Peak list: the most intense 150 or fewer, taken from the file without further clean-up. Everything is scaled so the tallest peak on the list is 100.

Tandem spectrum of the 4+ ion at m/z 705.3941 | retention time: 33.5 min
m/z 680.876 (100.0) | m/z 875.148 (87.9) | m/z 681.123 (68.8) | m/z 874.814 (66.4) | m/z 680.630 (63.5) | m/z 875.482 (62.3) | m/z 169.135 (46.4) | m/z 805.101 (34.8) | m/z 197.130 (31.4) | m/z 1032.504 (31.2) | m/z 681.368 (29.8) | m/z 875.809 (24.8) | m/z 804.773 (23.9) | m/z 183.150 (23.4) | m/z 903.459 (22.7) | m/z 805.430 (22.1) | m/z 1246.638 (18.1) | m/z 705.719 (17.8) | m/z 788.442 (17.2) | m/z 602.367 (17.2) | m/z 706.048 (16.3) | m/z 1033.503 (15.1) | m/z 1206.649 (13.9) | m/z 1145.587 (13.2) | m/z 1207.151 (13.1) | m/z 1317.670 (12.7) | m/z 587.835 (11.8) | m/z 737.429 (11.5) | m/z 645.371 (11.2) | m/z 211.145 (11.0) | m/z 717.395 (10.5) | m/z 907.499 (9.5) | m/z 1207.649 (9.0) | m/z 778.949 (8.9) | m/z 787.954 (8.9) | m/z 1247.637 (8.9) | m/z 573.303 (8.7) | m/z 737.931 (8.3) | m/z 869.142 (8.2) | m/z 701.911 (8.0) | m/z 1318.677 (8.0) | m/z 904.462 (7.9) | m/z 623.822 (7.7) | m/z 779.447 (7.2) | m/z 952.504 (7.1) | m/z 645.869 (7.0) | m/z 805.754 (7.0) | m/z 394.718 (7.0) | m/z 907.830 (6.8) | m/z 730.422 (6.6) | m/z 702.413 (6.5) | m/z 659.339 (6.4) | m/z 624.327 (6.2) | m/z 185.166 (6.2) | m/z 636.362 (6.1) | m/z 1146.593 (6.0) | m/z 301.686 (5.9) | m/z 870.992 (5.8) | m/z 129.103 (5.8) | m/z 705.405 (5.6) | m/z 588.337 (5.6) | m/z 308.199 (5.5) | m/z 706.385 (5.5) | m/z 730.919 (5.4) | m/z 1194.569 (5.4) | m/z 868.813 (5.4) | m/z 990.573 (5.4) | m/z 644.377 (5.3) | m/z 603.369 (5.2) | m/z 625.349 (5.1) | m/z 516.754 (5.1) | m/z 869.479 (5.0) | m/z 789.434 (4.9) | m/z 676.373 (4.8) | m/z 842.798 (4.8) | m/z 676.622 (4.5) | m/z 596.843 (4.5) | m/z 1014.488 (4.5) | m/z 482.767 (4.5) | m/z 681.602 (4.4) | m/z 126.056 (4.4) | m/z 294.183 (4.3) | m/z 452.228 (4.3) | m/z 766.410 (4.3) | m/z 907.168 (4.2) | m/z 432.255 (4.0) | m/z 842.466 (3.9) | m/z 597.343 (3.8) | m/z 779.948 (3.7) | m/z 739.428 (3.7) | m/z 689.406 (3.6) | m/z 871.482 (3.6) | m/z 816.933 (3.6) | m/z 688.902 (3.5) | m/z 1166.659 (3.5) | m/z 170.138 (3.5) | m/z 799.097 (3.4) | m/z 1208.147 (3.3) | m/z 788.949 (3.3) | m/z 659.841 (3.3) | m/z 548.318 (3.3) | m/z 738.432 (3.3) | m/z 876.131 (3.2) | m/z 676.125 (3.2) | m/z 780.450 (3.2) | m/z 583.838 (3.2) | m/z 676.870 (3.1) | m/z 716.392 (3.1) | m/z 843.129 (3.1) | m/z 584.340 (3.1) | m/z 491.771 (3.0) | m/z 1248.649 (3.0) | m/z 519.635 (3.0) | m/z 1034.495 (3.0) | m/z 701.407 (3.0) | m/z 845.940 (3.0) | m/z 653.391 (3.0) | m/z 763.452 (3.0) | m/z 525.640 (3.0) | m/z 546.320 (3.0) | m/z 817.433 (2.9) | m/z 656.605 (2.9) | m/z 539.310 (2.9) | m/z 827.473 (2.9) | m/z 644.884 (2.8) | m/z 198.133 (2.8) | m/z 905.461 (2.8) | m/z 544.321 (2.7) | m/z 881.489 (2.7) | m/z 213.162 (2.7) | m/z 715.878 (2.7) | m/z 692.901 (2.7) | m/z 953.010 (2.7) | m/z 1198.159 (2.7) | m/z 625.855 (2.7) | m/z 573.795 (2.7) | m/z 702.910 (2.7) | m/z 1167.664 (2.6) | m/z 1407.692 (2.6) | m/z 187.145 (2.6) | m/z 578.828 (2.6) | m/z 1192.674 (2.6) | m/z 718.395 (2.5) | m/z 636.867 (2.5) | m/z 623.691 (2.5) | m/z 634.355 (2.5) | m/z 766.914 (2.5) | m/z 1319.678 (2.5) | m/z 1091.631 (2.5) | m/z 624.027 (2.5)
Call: VPPIPGRELAGVTTLATLEDADGLREK [99%]
Molecular formula: C123H208N34O41
Monoisotopic mass: 2817.5236 Da
Precursor error: +8.4 ppm
Intensity explained: 73%
Order taken from the database: P5-G11, G23-L24, R25-K27
Peak identities: 129.103 -> y1-H2O+, 169.135 -> a2+, 170.138 -> a2+ isotope, 183.150 -> int PI-CO, 197.130 -> b2+, 198.133 -> b2+ isotope, 211.145 -> int PI, 294.183 -> b3+, 301.686 -> y5++, 308.199 -> int PPI, 394.718 -> y7++, 432.255 -> y3+, 452.228 -> y8++, 516.754 -> y9++, 544.321 -> b11++, 573.303 -> y10++, 602.367 -> y5+, 603.369 -> y5+ isotope, 623.822 -> y11++, 624.327 -> y11++ isotope, 644.377 -> b13++, 644.884 -> b13++ isotope, 659.339 -> y12++, 659.841 -> y12++ isotope, 680.630 -> y26++++, 680.876 -> y26++++ isotope, 681.123 -> y26++++ 2nd isotope, 681.368 -> y26++++ 3rd isotope, 715.878 -> y13++, 717.395 -> y6+, 718.395 -> y6+ isotope, 766.410 -> y14++, 766.914 -> y14++ isotope, 788.442 -> y7+, 804.773 -> y23+++, 805.101 -> y23+++ isotope, 805.430 -> y23+++ 2nd isotope, 816.933 -> y15++, 817.433 -> y15++ isotope, 842.466 -> y24+++, 842.798 -> y24+++ isotope, 843.129 -> y24+++ 2nd isotope, 874.814 -> y25+++, 875.148 -> y25+++ isotope, 875.482 -> y25+++ 2nd isotope, 875.809 -> y25+++ 3rd isotope, 903.459 -> y8+, 904.462 -> y8+ isotope, 905.461 -> y8+ 2nd isotope, 907.168 -> y26+++, 907.499 -> y26+++ isotope, 907.830 -> y26+++ 2nd isotope, 1014.488 -> y9-H2O+, 1032.504 -> y9+, 1033.503 -> y9+ isotope, 1145.587 -> y10+, 1146.593 -> y10+ isotope, 1206.649 -> y23++, 1207.151 -> y23++ isotope, 1207.649 -> y23++ 2nd isotope, 1208.147 -> y23++ 3rd isotope, 1246.638 -> y11+, 1247.637 -> y11+ isotope, 1248.649 -> y11+ 2nd isotope, 1317.670 -> y12+, 1318.677 -> y12+ isotope, 1319.678 -> y12+ 2nd isotope

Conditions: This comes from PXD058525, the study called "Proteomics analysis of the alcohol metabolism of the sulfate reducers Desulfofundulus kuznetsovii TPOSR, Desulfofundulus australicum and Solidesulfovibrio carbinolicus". Experimental condition: material: cells; genotype: wild type; treatment: electron donor: ethanol; dose: 20 mM; medium: sulfate basal medium with cobalt and vitamin B12; time: mid-exponential phase. Enzyme: trypsin. Fragmentation: HCD; instrument: Orbitrap Exploris 480.